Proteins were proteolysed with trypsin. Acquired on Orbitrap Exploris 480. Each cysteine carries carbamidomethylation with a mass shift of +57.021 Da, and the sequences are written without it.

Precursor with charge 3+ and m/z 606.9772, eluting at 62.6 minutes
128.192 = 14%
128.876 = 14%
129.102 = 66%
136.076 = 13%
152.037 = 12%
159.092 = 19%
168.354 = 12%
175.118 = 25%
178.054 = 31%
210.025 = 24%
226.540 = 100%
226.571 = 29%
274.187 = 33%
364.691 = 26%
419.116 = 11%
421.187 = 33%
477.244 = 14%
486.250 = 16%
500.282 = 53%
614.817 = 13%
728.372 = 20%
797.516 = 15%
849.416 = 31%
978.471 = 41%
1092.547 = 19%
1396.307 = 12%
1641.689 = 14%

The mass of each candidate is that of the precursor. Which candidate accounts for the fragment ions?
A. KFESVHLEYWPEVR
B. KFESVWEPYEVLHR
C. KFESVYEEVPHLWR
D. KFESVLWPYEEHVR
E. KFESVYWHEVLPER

A - KFESVHLEYWPEVR. Matched b and y fragment ions: 8 for A, 2 for B, 2 for C, 3 for D and 2 for E.

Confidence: confident, 99%
Fragment assignments: 136.08 (Imm-Y), 159.09 (Imm-W), 175.12 (y1), 274.19 (y2), 364.69 (b6++), 477.24 (b8-NH3++), 500.28 (y4), 614.82 (y9++), 728.37 (b6), 849.42 (y6), 978.47 (y7)